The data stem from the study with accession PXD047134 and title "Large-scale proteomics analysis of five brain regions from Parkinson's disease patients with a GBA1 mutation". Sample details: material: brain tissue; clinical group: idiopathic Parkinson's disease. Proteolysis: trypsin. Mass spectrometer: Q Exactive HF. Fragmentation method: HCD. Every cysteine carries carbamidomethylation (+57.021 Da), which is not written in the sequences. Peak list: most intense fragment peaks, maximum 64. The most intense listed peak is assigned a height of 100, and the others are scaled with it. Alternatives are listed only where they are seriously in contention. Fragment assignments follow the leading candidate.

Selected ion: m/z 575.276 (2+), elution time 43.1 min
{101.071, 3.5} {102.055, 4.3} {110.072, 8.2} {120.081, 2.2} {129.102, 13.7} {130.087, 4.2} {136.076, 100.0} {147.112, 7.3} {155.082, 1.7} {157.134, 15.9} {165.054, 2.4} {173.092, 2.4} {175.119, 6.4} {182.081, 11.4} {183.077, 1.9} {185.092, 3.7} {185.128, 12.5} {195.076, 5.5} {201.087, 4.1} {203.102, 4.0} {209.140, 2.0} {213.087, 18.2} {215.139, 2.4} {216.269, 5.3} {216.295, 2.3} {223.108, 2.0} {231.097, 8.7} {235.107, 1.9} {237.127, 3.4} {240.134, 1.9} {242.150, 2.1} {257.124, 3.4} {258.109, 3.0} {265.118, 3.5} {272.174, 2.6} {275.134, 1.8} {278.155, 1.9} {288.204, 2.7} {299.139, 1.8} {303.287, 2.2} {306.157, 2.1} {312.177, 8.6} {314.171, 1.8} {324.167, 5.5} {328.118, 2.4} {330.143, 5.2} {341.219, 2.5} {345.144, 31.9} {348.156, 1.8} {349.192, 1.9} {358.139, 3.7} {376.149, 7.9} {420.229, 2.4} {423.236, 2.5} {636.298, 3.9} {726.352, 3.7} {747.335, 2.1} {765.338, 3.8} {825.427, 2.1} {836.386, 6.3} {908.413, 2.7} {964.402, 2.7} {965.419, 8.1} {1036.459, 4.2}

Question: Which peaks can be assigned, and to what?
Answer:
mz,ion
147.112,y1 +K
278.155,y2 +M
349.192,y3 +A
420.229,y4 +A
275.134,y5 2+ +E
636.298,y6 +S
765.338,y7 +E
836.386,y8 +A
965.419,y9 +E
1036.459,y10 +A
185.128,b2 +LA
314.171,b3 +E
129.102,y1-H2O
130.087,y1-NH3
747.335,y7-H2O
157.134,a2
102.055,Imm-E

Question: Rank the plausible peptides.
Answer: LAEAESEAAMK
Conf.: very strong
Lower-ranked matches: none

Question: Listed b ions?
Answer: b2 and b3.

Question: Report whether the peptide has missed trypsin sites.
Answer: Zero missed sites.

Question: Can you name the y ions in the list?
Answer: y1, y2, y3, y4, y5, y6, y7, y8, y9 and y10.

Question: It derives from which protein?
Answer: Iron-sulfur cluster co-chaperone protein HscB (HSCB, Q8IWL3), residues 172 to 182.